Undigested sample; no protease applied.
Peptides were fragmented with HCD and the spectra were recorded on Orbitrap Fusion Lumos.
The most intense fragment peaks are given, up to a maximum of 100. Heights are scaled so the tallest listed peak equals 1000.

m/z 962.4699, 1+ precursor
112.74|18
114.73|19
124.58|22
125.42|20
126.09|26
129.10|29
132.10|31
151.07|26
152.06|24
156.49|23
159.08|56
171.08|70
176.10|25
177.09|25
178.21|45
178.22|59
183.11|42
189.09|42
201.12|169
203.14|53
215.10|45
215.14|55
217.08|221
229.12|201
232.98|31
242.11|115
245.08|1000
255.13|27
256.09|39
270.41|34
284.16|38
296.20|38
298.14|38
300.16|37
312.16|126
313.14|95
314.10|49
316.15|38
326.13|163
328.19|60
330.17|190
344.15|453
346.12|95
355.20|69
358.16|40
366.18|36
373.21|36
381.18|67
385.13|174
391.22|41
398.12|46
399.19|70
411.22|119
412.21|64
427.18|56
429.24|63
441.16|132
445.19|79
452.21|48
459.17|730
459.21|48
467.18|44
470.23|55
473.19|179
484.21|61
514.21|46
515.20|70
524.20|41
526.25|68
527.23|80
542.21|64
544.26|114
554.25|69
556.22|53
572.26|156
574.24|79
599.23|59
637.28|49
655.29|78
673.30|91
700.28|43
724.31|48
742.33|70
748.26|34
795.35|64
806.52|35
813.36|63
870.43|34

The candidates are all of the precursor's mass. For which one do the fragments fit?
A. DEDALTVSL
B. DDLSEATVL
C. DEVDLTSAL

DEVDLTSAL, candidate C.

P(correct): 99%
Peak identities: 132.10 (y1) | 159.08 (internal SA) | 171.08 (internal TS-H2O) | 189.09 (internal TS) | 201.12 (internal EV-CO) | 203.14 (y2) | 215.10 (internal VD) | 215.14 (internal LT) | 217.08 (a2) | 229.12 (internal EV) | 245.08 (b2) | 312.16 (internal DLT-H2O) | 316.15 (a3) | 328.19 (internal VDL) | 330.17 (internal DLT) | 344.15 (b3) | 373.21 (y4-H2O) | 391.22 (y4) | 429.24 (internal VDLT) | 441.16 (b4-H2O) | 459.17 (b4) | 544.26 (a5) | 554.25 (b5-H2O) | 572.26 (b5) | 655.29 (b6-H2O) | 673.30 (b6) | 742.33 (b7-H2O) | 813.36 (b8-H2O)